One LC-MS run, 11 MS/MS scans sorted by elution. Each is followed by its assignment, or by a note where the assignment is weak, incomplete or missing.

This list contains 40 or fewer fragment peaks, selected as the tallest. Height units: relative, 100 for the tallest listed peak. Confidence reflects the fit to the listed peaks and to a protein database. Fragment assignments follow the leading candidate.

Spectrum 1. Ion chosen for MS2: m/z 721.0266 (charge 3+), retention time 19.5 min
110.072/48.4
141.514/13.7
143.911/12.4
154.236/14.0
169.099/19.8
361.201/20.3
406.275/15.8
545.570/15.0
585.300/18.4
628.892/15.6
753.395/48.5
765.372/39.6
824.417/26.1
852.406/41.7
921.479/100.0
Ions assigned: 585.300 (y5); 753.395 (y7); 824.417 (y8); 921.479 (y9); 765.372 (b5); 852.406 (b6); 169.099 (internal PA); 110.072 (immonium H)
Peptide call: (+304.21)-GSNSDSPPGHPAPAPSPER
Reliability: 0.90
Formula: C85[13C]7H142N26[15N]2O32
Error: +2.7 ppm
Explained intensity: 76%
Protein: Ankyrin repeat domain-containing protein 63 (Ankrd63, A2ARS0)
Position in protein: 188-206
Order taken from the database: G1-D5, P7-H10, P13-A14, P15-R19

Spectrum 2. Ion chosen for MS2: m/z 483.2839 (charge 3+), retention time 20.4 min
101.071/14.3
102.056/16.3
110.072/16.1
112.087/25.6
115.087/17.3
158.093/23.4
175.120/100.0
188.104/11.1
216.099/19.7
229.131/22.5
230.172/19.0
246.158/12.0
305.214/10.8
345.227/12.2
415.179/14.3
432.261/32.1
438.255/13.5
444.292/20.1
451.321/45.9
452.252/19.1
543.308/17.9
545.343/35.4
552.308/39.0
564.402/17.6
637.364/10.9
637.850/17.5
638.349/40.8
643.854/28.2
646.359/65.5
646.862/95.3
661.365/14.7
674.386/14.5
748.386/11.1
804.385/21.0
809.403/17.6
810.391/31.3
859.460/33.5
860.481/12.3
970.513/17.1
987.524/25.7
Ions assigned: 175.120 (y1); 246.158 (y2); 345.227 (y3); 432.261 (y4); 545.343 (y5); 674.386 (y6); 859.460 (y8); 987.524 (y9); 452.252 (b5(2+)); 552.308 (b7(2+)); 637.364 (b9(2+)); 158.093 (y1-NH3); 229.131 (y2-NH3); 970.513 (y9-NH3); 543.308 (b7-H2O(2+)); 101.071 (immonium Q); 102.056 (immonium E); 112.087 (immonium R-NH3); 305.214 (tag ion)
Peptide call: (+304.21)-RQGQELSVAR
Reliability: 0.99
Formula: C54[13C]7H107N19[15N]2O19
Error: +4.9 ppm
Explained intensity: 47%
Protein: UBX domain-containing protein 1 (Ubxn1, Q922Y1)
Position in protein: 126-135
Order taken from the database: G3-Q4

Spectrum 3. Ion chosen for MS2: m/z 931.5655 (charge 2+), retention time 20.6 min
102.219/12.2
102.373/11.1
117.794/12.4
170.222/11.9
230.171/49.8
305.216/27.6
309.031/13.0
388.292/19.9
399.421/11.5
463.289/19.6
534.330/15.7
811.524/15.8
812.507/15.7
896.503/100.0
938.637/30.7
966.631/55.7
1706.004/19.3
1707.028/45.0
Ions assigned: 896.503 (y6); 463.289 (b2); 534.330 (b3); 966.631 (b4); 305.216 (tag ion)
Peptide call: (+304.21)-GTAK(+304.21)PSSSSK(+304.21)
Reliability: 0.90
Formula: C62[13C]21H143N15[15N]6O25
Error: +4.0 ppm
Explained intensity: 45%
Protein: Serine/threonine-protein phosphatase 2A 56 kDa regulatory subunit (Ppp2r5d, Q7TNL5)
Position in protein: 18-27
Order taken from the database: G1-T2, P5-K10

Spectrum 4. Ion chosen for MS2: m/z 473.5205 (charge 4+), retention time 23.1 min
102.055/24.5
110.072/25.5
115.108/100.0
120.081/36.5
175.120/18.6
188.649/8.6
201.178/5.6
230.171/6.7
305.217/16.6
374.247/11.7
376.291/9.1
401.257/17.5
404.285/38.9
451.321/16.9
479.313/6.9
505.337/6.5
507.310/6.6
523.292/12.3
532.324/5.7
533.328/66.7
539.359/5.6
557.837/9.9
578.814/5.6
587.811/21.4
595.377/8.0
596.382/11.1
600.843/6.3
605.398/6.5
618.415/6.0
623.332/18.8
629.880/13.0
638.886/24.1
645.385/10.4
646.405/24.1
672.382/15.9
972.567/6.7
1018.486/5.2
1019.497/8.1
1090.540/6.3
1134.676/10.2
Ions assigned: 451.321 (y1); 401.257 (y4(2+)); 523.292 (y6(2+)); 587.811 (y7(2+)); 623.332 (y8(2+)); 404.285 (b1); 533.328 (b2); 646.405 (b3); 578.814 (y7-H2O(2+)); 376.291 (a1); 505.337 (a2); 618.415 (a3); 102.055 (immonium E); 110.072 (immonium H); 305.217 (tag ion)
Peptide call: (+304.21)-VELAEEDHGRK(+304.21)
Reliability: 0.99
Formula: C69[13C]14H137N19[15N]4O26
Error: +3.8 ppm
Explained intensity: 47%
Protein: Serine/threonine-protein kinase WNK2 (Wnk2, Q3UH66)
Position in protein: 461-471
Order taken from the database: E6-D7, H8-R10

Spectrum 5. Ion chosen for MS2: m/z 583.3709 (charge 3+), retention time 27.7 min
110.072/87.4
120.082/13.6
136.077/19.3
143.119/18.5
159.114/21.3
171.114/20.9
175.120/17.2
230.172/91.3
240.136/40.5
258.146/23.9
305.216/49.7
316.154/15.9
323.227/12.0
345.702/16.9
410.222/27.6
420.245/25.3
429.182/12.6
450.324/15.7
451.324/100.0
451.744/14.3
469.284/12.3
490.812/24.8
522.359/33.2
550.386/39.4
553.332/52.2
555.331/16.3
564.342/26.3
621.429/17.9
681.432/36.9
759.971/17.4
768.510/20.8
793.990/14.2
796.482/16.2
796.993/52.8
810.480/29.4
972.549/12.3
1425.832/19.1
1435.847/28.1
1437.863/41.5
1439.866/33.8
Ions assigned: 451.324 (y1); 522.359 (y2); 621.429 (y3); 420.245 (b1); 490.812 (b3(2+)); 564.342 (b4(2+)); 555.331 (b4-H2O(2+)); 120.082 (immonium F); 305.216 (tag ion)
Peptide call: (+304.21)-DK(+304.21)QFVAK(+304.21)
Reliability: 0.99
Formula: C62[13C]21H137N13[15N]6O20
Error: +5.4 ppm
Explained intensity: 26%
Protein: Staphylococcal nuclease domain-containing protein 1 (Snd1, Q78PY7)
Position in protein: 340-346
Order taken from the database: K2-Q3

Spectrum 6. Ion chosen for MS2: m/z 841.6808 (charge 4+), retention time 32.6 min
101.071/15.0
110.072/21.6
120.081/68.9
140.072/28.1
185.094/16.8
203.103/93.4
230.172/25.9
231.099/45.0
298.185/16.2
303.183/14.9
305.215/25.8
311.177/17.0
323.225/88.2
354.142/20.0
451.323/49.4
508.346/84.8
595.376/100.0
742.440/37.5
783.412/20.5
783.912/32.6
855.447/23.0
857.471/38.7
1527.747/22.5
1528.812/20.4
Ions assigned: 451.323 (y1); 508.346 (y2); 595.376 (y3); 298.185 (y3(2+)); 742.440 (y4); 857.471 (y5); 783.912 (y11(2+)); 185.094 (internal SP); 101.071 (immonium Q); 110.072 (immonium H); 120.081 (immonium F); 305.215 (tag ion)
Peptide call: (+304.21)-TEGDSPAAALSPQMHQEPVQQDFSGK(+304.21)
Reliability: 0.60

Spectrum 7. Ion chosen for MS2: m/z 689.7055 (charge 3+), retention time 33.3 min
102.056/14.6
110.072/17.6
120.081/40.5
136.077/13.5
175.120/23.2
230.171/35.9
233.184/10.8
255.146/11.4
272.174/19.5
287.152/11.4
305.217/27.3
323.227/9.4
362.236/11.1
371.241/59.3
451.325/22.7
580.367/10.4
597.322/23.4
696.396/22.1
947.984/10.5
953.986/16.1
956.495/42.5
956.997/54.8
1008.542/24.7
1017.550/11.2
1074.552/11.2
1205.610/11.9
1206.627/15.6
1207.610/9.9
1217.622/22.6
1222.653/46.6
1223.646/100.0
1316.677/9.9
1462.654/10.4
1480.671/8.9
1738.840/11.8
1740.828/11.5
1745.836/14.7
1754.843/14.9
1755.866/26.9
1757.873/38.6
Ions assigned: 451.325 (y1); 580.367 (y2); 597.322 (b2); 696.396 (b3); 1206.627 (y7-H2O); 1207.610 (y7-NH3); 102.056 (immonium E); 120.081 (immonium F); 136.077 (immonium Y); 305.217 (tag ion)
Peptide call: (+304.21)-YEVFRTEEEEK(+304.21)
Reliability: 0.90
Formula: C80[13C]14H145N17[15N]4O30
Error: +6.3 ppm
Explained intensity: 22%
Order taken from the database: Y1-E2, F4-E9

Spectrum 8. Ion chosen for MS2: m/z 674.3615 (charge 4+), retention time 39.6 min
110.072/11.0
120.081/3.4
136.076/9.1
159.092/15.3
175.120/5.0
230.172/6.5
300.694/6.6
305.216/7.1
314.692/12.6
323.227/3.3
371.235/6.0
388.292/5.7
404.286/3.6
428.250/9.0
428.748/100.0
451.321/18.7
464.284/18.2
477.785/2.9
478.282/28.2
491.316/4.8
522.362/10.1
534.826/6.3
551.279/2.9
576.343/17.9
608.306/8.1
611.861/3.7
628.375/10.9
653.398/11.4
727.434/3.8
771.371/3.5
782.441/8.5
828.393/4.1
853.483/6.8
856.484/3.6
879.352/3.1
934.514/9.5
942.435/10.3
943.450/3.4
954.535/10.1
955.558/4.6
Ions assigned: 451.321 (y1); 934.514 (y5); 727.434 (y7(2+)); 551.279 (b2); 608.306 (b3); 771.371 (b4); 828.393 (b5); 942.435 (b6); 136.076 (immonium Y); 159.092 (immonium W); 305.216 (tag ion)
Peptide call: (+304.21)-DMGYGNWISK(+304.21)PQEEK(+304.21)
Reliability: 0.90
Formula: C102[13C]21H191N23[15N]6O35S
Error: -5.0 ppm
Explained intensity: 22%
Protein: Double-stranded RNA-specific adenosine deaminase (Adar, Q99MU3)
Position in protein: 1154-1168
Order taken from the database: D1-M2, W7-I8, S9-K10, P11-E14
Probable co-eluting peptide: (+304.21)-VSHIDVITAEMAK(+304.21) (3+, m/z 674.73): 491.316 (b2); 522.362 (y2); 628.375 (b3); 653.398 (y3); 782.441 (y4); 853.483 (y5); 856.484 (b5); 954.535 (y6); 955.558 (b6)

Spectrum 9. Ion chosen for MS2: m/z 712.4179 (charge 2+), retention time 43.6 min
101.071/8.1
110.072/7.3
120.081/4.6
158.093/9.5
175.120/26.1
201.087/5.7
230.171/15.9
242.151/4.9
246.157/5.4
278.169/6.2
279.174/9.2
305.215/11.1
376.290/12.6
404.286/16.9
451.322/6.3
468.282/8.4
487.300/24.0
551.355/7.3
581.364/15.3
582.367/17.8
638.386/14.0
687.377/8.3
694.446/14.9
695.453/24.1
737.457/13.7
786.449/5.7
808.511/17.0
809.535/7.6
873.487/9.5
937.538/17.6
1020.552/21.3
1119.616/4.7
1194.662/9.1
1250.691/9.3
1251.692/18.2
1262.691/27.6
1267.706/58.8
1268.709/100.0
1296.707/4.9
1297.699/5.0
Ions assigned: 175.120 (y1); 246.157 (y2); 487.300 (y4); 687.377 (y6); 786.449 (y7); 873.487 (y8); 1020.552 (y9); 404.286 (b1); 551.355 (b2); 638.386 (b3); 737.457 (b4); 937.538 (b6); 158.093 (y1-NH3); 376.290 (a1); 101.071 (immonium Q); 120.081 (immonium F); 305.215 (tag ion)
Peptide call: (+304.21)-VFSVAELQAR
Reliability: 0.99
Formula: C58[13C]7H107N15[15N]2O18
Error: +4.0 ppm
Explained intensity: 35%
Protein: Trafficking protein particle complex subunit 5 (Trappc5, Q9CQA1)
Position in protein: 44-53
Order taken from the database: A5-E6, L7-Q8

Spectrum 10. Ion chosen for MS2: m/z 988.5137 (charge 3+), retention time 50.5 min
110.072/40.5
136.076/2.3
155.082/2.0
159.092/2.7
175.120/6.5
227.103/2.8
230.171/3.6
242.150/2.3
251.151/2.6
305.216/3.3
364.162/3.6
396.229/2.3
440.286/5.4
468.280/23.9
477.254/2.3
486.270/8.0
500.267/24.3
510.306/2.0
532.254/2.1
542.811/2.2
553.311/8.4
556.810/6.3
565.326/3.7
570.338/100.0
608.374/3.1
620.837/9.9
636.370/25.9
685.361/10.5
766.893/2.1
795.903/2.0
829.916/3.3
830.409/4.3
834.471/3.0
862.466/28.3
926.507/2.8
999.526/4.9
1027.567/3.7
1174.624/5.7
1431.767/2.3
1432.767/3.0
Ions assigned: 175.120 (y1); 570.338 (y5); 685.361 (y6); 926.507 (y9); 1027.567 (y10); 1174.624 (y11); 1431.767 (y14); 468.280 (b1); 636.370 (b3); 862.466 (b5); 999.526 (b6); 500.267 (b6(2+)); 556.810 (b7(2+)); 620.837 (b8(2+)); 766.893 (b10(2+)); 553.311 (y5-NH3); 829.916 (b12-H2O(2+)); 830.409 (b12-NH3(2+)); 440.286 (a1); 608.374 (a3); 834.471 (a5); 155.082 (internal PG); 227.103 (internal PE); 242.150 (internal LQ); 251.151 (internal HL); 364.162 (internal PEH); 532.254 (internal PAPEH); 110.072 (immonium H); 136.076 (immonium Y); 305.216 (tag ion); 1432.767 (y14 13C)
Peptide call: (+304.21)-YPAPEHLQEYGSIFTGALDPGLQR
Reliability: 0.99
Formula: C129[13C]7H204N32[15N]2O40
Error: +1.5 ppm
Explained intensity: 92%
Protein: WASH complex subunit 1 (Washc1, Q8VDD8)
Position in protein: 94-117
Order taken from the database: P2-A3, P4-E5, E9-Y10, G11-I13, G16-L18, P20-Q23

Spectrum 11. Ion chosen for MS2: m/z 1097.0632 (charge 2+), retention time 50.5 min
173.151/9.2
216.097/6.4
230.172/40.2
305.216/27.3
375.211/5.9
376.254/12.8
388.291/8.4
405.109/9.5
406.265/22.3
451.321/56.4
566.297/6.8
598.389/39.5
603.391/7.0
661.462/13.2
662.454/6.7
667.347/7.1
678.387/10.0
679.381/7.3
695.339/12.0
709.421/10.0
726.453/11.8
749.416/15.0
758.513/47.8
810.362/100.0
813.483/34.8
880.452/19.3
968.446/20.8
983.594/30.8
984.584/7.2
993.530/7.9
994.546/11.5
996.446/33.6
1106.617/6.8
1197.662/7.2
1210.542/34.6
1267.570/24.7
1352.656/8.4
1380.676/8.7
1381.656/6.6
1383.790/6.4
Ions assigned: 451.321 (y1); 598.389 (y2); 726.453 (y3); 813.483 (y4); 983.594 (y6); 406.265 (b1); 566.297 (b2); 695.339 (b3); 810.362 (b4); 996.446 (b5); 1210.542 (b7); 1267.570 (b8); 709.421 (y3-NH3); 667.347 (a3); 968.446 (a5); 216.097 (internal SQ); 405.109 (internal C(+57.02)ED); 305.216 (tag ion)
Peptide call: (+304.21)-TC(+57.02)EDWVDGISQFK(+304.21)
Reliability: 0.99
Formula: C85[13C]14H151N19[15N]4O30S
Error: +2.3 ppm
Explained intensity: 64%
Protein: Serine hydrolase BPHL (Bphl, Q8R164)
Position in protein: 205-217
Order taken from the database: V6-D7
Probable co-eluting peptide: (+304.21)-ASTNAMLISAGLPPLK(+304.21) (2+, m/z 1096.66): 661.462 (y3); 749.416 (b5); 758.513 (y4); 880.452 (b6)

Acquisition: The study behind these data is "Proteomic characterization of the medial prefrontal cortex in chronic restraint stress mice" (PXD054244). Sample: Mus musculus. Protein cleavage by trypsin. The instrument was Orbitrap Fusion Lumos.